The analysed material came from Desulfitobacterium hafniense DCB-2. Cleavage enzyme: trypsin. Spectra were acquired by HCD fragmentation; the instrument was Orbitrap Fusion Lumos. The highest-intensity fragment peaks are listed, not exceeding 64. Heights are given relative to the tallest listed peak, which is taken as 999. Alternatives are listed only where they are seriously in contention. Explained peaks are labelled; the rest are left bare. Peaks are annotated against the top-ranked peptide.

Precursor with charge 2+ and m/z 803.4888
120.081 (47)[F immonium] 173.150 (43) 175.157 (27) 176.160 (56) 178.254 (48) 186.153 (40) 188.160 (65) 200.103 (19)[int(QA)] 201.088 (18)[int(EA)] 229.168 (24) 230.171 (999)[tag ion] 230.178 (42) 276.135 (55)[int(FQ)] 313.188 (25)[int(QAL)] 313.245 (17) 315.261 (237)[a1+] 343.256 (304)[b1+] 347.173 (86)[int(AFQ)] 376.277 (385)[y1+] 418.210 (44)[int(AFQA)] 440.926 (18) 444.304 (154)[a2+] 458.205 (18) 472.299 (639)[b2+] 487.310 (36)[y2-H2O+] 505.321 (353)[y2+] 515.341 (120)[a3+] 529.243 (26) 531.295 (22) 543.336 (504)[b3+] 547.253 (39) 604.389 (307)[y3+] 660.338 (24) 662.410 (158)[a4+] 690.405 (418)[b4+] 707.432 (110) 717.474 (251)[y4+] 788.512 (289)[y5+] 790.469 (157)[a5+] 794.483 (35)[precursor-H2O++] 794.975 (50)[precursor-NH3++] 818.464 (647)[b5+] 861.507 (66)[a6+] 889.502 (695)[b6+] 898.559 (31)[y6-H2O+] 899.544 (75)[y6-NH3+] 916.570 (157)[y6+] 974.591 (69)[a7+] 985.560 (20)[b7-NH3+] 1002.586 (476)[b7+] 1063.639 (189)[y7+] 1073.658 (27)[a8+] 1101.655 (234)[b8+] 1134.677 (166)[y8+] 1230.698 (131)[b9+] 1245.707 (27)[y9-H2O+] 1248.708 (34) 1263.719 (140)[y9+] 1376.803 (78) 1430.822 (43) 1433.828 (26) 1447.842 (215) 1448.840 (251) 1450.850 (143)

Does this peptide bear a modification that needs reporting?
Yes. Mods: a TMT 6/10/11-plex tag on the N-terminus and a TMT 6/10/11-plex tag on K10.

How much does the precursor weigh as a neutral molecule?
1604.963 Da, which is the difference m/z − 1.00728 multiplied by 2.

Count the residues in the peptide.
Residue count: 10.

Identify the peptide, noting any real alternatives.
(tmt)-LEAFQALVEK(tmt) - very high, 99%